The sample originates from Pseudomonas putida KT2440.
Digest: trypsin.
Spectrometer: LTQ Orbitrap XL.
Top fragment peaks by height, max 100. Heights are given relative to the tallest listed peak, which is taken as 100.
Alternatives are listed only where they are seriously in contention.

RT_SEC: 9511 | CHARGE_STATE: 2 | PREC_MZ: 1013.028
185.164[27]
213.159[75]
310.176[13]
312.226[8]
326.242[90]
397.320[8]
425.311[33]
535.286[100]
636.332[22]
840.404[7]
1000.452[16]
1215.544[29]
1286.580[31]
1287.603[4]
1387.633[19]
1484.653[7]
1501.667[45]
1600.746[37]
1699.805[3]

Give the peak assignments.
y2 = 310.176, y4 = 535.286, y5 = 636.332, y8 = 1000.452, y10 = 1215.544, y11 = 1286.580, y12 = 1387.633, y13 = 1501.667, y14 = 1600.746, y15 = 1699.805, b2 = 213.159, b3 = 326.242, b4 = 425.311, y13-NH3 = 1484.653, a2 = 185.164, int(LVV) = 312.226

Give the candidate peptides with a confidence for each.
VLLVVNTASQC[Carbamidomethyl]GFTPQYK [99%]

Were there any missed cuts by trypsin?
It has none.

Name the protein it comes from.
Glutathione peroxidase (gpx, Q88LQ5), residues 27 to 44.

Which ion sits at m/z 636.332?
The annotation at m/z 636.332 is y5, which stands for the last 5 residues (TPQYK), charge 1+.